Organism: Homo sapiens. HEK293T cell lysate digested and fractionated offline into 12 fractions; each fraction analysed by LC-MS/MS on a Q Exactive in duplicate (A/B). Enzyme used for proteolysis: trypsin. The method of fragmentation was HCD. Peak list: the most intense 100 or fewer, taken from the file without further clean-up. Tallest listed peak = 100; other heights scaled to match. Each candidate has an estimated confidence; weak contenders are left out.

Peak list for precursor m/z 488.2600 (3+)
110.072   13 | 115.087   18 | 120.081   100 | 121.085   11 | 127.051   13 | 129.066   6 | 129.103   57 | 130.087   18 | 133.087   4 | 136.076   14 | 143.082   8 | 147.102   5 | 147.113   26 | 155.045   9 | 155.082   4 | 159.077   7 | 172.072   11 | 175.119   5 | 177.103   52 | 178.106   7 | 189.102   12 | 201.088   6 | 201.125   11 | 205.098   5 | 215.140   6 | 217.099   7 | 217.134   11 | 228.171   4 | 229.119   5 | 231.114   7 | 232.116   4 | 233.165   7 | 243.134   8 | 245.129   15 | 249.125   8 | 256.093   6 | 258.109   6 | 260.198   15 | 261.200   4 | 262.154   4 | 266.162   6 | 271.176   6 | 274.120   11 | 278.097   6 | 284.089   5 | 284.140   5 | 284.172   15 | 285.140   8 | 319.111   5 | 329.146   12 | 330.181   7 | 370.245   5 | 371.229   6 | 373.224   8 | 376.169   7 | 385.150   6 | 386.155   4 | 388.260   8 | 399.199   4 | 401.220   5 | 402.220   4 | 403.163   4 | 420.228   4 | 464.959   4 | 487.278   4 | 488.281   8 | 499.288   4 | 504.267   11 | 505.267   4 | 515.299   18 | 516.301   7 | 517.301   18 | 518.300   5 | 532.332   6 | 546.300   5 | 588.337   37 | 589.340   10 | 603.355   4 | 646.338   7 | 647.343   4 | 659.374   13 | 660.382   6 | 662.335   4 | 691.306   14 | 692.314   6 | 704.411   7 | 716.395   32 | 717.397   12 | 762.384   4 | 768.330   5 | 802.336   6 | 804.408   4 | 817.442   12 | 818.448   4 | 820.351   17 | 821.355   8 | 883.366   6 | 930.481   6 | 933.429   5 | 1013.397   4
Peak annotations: y1 147.113; y2 260.198; y3 388.260; y4 517.301; y5 588.337; y6 659.374; y7 716.395; y8 817.442; b1 143.082; b2 271.176; b4 515.299; b5 646.338; b7 804.408; y1-H2O 129.103; y1-NH3 130.087; y3-H2O 370.245; y3-NH3 371.229; y4-H2O 499.288; y9-H2O 930.481; a1 115.087; int AEQ 329.146; int KPF 373.224; int PFM 376.169; int KPFM 504.267; Imm-F 120.081; Imm-F+i 121.085; y2+i 261.200; int KPFM+i 505.267; b4+i 516.301; y4+i 518.300; y5+i 589.340; b5+i 647.343; y6+i 660.382; y7+i 717.397; y8+i 818.448
Candidate sequences:
  [Carbamyl]-VKPFMTGAAEQIK (highly likely)
Modifications: carbamylation on the N-terminus
Chemical formula: C65H107N17O19S
Calculated mass: 1461.7650 Da
Precursor error: -4.7 ppm
Intensity explained: 51%
Neutral mass: 1461.758 Da
Order taken from the database: P3-F4